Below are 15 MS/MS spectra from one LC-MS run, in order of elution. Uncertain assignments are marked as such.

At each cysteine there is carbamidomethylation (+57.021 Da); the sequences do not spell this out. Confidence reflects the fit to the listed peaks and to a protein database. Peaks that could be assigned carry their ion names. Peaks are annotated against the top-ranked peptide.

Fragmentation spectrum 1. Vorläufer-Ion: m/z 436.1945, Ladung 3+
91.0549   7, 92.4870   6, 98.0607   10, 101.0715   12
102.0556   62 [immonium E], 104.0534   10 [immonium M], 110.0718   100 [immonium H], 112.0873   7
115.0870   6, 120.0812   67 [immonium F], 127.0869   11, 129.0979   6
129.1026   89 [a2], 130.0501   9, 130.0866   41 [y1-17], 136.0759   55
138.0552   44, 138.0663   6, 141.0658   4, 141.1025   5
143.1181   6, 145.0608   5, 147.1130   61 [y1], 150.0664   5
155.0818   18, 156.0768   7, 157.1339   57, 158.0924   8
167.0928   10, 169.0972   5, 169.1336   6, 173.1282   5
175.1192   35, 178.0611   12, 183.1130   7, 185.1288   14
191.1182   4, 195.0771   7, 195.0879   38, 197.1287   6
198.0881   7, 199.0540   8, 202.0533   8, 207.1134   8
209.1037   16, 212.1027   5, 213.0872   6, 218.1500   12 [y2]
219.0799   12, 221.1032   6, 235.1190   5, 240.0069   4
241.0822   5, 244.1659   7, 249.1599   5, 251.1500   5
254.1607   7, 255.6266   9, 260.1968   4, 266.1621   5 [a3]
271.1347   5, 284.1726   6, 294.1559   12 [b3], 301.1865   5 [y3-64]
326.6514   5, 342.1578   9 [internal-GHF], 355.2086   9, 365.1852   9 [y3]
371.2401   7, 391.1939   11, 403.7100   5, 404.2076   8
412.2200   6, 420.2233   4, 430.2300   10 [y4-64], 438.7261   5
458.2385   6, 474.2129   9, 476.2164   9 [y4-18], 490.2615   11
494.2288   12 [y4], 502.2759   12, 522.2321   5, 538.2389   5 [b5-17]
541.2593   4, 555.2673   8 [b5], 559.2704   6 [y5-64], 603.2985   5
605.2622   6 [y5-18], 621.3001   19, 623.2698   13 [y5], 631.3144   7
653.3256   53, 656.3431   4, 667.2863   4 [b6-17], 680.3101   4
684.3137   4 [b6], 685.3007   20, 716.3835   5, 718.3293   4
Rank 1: VGHFNEEEM(ox)AK
How sure: very high, 99%

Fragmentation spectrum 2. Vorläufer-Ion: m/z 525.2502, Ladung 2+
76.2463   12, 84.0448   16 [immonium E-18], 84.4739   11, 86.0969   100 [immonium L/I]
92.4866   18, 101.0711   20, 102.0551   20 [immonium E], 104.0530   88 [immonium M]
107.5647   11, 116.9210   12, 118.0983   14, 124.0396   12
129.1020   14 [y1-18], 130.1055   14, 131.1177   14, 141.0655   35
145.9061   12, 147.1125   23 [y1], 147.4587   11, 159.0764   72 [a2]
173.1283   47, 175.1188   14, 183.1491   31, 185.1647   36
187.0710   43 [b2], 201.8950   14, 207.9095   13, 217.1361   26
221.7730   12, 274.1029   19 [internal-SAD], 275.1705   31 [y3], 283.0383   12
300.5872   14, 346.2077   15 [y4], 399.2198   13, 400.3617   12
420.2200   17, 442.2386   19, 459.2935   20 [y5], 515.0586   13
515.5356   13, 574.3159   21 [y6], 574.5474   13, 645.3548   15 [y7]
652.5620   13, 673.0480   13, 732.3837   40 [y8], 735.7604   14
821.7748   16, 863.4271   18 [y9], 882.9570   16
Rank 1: GEMSADLAGAK
How sure: very high, 99%

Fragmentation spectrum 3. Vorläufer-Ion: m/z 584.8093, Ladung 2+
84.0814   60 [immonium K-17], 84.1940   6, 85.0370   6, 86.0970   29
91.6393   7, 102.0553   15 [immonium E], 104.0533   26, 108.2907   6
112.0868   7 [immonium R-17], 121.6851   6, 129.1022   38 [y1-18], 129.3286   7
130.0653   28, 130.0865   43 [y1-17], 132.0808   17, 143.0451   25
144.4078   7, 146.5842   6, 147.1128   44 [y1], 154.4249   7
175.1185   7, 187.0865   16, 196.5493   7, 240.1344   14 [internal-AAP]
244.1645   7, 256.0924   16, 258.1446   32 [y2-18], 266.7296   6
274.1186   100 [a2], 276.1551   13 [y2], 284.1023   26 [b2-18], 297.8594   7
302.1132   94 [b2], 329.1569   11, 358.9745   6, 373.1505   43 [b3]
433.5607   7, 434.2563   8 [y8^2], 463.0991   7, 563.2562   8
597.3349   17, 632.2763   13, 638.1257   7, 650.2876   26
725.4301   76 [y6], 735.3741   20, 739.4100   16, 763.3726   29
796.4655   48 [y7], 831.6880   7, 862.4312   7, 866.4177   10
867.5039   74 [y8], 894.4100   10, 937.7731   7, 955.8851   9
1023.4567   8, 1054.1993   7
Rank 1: DWAAPRPVEK
How sure: very high, 99%
Likely also present: RGDYASLMEK/2 at m/z 585.28, with b3 at 329.1569, b5 at 563.2562, b6 at 650.2876, b7 at 763.3726, b8 at 894.4100, b9 at 1023.4567

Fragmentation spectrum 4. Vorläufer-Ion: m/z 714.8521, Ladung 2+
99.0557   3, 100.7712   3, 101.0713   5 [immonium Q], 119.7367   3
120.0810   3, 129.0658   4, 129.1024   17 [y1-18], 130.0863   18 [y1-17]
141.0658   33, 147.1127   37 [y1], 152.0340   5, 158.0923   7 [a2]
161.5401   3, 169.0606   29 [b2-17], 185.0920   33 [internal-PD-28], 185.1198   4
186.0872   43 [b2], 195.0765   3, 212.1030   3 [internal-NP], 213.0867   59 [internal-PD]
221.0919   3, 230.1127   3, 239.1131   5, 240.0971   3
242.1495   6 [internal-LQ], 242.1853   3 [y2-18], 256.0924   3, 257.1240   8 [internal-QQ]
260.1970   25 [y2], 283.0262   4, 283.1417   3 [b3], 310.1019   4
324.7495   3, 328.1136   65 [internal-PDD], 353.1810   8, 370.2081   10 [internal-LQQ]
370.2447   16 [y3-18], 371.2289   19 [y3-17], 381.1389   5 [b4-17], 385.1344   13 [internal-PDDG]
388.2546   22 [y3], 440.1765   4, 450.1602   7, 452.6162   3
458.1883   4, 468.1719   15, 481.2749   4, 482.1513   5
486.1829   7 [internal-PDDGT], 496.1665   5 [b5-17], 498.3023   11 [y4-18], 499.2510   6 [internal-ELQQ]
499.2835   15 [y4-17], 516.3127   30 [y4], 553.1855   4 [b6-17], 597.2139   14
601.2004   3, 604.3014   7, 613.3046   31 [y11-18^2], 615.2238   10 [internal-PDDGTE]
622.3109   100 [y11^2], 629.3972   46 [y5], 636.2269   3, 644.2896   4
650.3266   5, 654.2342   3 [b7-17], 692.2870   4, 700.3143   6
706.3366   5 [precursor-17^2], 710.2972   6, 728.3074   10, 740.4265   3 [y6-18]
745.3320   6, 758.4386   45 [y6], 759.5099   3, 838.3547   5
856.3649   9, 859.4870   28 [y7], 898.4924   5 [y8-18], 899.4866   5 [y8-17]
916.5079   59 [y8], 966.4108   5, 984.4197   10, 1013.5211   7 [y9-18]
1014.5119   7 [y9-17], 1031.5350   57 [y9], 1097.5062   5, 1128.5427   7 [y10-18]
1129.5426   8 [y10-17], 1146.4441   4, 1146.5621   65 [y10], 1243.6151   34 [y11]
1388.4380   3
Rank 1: ANPDDGTELQQLK
How sure: very high, 99%

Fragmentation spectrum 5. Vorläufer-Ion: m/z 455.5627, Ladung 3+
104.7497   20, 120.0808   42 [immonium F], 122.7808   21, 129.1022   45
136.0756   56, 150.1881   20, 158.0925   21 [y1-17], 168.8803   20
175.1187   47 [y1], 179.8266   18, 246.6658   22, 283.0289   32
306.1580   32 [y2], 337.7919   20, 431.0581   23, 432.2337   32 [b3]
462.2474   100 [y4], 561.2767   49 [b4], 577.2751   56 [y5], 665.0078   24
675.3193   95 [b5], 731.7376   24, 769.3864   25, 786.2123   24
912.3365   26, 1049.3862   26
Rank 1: RQFENLDGVMR
How sure: very high, 99%

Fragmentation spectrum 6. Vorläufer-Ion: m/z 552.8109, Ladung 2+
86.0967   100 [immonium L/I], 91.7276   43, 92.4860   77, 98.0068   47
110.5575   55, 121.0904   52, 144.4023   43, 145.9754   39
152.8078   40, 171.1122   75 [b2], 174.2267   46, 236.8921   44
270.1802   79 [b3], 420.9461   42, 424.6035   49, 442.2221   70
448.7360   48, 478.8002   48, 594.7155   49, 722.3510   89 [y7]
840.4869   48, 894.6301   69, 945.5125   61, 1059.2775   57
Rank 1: AVVLAANSFGR
How sure: high, 90%

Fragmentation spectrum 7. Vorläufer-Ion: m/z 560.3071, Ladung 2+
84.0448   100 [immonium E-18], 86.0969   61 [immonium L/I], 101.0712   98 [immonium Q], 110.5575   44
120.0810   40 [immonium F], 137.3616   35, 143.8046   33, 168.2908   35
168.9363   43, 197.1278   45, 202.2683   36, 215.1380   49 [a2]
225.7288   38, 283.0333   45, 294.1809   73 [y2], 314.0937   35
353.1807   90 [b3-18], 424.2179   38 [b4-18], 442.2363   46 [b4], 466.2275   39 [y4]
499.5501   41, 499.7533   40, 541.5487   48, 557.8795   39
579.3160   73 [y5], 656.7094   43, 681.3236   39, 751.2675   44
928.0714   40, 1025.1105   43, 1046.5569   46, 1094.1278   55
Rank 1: ELQAVLGDFK
How sure: high, 90%

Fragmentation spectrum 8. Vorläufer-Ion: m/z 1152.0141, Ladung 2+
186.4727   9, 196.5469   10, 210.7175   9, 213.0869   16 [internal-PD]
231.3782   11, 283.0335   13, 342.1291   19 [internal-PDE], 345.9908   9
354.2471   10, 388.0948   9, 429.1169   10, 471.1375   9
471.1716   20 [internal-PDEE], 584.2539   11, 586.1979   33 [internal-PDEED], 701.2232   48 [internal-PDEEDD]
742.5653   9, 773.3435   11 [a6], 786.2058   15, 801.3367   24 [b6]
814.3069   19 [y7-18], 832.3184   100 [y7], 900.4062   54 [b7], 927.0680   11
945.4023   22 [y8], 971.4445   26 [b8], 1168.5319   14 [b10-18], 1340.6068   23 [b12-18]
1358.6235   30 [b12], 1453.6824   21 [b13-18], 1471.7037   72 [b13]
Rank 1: YEEELHVASQTALPDEEDDL
How sure: high, 90%

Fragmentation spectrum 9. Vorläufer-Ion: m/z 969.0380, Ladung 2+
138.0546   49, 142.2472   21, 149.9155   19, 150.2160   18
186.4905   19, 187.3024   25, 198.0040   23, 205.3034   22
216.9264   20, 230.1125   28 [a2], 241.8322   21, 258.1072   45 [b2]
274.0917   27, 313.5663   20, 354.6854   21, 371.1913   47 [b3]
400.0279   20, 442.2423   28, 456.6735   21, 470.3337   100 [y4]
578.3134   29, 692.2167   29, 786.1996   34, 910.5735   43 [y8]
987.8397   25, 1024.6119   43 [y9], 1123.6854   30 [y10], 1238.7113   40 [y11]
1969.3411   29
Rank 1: QELTNLDVNAQIQPLLK
How sure: high, 90%

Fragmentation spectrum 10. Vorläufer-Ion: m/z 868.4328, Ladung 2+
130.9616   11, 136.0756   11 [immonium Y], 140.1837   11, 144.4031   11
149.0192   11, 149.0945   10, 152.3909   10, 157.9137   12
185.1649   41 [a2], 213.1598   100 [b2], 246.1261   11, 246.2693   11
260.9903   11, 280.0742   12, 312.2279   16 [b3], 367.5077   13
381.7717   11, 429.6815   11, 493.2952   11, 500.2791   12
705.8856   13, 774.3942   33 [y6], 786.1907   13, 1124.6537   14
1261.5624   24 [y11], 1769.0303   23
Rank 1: VLVYPMDGSPWVNMK
How sure: high, 90%

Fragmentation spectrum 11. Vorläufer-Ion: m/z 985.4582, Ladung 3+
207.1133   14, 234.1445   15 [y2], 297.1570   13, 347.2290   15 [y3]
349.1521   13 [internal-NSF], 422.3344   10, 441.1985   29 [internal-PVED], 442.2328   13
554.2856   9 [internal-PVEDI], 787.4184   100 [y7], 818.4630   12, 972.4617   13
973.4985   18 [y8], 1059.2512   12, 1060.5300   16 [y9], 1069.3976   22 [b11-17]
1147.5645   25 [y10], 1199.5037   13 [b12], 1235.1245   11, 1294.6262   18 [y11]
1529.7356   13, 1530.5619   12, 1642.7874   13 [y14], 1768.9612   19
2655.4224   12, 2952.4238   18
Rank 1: QHGSFDGGDQGLLNSFFSSWPVEDISK
How sure: high, 90%

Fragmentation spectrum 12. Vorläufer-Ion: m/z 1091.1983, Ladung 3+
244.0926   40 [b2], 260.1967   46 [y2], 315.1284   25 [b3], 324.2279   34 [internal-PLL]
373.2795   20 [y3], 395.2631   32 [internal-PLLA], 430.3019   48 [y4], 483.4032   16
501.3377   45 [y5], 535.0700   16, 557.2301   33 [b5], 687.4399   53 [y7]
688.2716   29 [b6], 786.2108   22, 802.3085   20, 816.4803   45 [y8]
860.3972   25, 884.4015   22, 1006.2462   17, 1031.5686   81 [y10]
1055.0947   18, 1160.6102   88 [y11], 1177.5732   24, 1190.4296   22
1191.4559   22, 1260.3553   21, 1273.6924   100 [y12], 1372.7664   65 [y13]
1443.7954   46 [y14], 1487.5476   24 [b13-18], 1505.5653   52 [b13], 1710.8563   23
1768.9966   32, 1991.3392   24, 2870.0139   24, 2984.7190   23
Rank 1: DQANQMQENMEADPLLAVLESQESVAGLLK
How sure: very high, 99%

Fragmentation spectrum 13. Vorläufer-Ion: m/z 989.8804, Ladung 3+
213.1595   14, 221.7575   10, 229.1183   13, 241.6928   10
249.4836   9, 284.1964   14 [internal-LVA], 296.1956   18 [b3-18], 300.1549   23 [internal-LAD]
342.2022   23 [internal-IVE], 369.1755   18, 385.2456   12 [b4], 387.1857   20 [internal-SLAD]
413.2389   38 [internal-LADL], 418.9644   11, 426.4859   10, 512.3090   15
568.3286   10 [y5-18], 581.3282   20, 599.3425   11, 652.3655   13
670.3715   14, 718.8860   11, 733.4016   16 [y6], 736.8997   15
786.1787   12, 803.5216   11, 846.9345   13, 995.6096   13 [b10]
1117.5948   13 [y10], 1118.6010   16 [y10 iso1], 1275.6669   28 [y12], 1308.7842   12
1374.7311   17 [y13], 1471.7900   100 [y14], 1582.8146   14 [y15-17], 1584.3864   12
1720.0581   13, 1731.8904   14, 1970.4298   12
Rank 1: ISLADLVAIVEIMQPVGTGLDVFEGRPK
How sure: high, 90%

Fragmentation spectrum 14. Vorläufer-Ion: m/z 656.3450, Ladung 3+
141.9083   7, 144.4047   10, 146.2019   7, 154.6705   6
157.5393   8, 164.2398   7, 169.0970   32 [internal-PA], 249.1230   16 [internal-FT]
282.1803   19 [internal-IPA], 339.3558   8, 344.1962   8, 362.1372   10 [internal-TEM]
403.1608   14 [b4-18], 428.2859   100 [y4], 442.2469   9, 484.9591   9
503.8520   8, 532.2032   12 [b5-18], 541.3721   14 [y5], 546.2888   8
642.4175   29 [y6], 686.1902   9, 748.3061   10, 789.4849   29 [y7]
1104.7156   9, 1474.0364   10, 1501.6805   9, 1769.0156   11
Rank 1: DGFTEMVGDLIFTIPAIK
How sure: low, 60%

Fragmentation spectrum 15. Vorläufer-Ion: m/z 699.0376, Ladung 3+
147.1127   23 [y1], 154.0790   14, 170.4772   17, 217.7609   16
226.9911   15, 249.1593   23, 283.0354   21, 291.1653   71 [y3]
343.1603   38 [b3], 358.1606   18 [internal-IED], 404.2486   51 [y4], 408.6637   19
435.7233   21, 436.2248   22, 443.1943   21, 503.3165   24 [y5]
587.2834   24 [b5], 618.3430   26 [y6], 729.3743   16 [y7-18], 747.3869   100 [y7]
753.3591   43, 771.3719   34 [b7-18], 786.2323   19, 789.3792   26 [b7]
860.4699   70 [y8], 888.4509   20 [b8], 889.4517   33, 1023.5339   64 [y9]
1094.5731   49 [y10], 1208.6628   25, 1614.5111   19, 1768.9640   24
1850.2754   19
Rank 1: VQDMLTTVLAYIEDVLSGK
How sure: very high, 99%

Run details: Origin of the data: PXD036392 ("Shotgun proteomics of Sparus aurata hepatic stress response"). The sample was obtained from Sparus aurata. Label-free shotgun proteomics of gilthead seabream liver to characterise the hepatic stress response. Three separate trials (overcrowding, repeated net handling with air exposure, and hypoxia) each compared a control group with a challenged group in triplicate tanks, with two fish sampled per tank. Digestion enzyme: trypsin. Spectra were acquired on Q Exactive.